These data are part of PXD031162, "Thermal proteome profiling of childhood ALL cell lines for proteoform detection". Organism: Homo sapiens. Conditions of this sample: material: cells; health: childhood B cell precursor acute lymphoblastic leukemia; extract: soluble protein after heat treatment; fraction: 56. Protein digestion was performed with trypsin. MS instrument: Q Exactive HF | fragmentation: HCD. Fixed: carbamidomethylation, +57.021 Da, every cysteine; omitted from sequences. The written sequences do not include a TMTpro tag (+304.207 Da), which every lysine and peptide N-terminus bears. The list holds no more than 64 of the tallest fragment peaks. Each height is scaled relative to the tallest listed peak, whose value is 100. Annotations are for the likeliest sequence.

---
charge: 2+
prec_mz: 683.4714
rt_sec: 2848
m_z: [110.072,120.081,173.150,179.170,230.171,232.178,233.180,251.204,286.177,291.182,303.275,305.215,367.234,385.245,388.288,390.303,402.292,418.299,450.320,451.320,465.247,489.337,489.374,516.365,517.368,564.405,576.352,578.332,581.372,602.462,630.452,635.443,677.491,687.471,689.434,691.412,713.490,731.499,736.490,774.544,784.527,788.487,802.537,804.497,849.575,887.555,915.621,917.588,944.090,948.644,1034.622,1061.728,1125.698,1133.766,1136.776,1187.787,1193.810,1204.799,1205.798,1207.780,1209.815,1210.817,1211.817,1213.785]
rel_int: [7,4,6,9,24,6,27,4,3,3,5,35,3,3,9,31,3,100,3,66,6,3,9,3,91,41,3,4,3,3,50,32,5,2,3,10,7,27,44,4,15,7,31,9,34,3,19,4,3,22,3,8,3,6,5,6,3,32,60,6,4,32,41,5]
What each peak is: 418.30 = b1; 517.37 = b2; 451.32 = y1; 630.45 = b3; 736.49 = y4; 564.41 = y2; 305.22 = tag ion; 849.58 = y5; 635.44 = y3; 390.30 = a1; 802.54 = b5; 731.50 = b4; 948.64 = y6; 915.62 = b6; 784.53 = b5-H2O; 489.37 = a2; 713.49 = b4-H2O; 774.54 = a5; 602.46 = a3; 385.25 = VITA internal; 286.18 = ITA internal
What it could be:
  LVITALK | 99%
Mods: only the fixed ones
Cleavages seen: 6 of 6
Species: Homo sapiens
Observed mass: 1364.928 Da
Order taken from the database: none